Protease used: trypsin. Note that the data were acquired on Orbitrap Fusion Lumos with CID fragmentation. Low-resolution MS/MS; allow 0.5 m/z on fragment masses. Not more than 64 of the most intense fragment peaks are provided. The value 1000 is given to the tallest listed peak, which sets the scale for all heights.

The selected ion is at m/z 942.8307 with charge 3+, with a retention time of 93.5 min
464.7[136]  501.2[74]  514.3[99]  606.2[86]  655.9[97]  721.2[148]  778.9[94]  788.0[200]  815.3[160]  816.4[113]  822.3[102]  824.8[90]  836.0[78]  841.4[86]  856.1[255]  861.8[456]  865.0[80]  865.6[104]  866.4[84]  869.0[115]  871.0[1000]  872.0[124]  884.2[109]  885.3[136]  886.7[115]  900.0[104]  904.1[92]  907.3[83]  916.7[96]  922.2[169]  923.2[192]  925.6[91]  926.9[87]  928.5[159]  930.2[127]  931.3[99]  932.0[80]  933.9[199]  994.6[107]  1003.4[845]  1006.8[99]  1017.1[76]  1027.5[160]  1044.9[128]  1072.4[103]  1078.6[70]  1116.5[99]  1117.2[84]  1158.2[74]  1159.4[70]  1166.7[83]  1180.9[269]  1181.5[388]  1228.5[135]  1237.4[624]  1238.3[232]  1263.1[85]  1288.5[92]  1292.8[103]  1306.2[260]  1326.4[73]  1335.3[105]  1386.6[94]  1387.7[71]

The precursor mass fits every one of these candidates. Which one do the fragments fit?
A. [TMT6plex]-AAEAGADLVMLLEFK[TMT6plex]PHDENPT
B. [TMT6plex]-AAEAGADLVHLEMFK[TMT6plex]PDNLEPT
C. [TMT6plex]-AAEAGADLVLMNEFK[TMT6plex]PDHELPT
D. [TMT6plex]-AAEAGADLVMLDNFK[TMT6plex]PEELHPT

D; [TMT6plex]-AAEAGADLVMLDNFK[TMT6plex]PEELHPT.

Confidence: secure, 99%
Marked peaks: 501.2 -> b3 | 778.9 -> y11 2+ | 815.3 -> b7 | 822.3 -> y7 | 871.0 -> b20 3+ | 928.5 -> b8 | 1003.4 -> b15 2+ | 1006.8 -> y15 2+ | 1027.5 -> b9 | 1116.5 -> b17 2+ | 1180.9 -> b18 2+ | 1237.4 -> b19 2+ | 1386.6 -> b12 | 1387.7 -> b12 M+1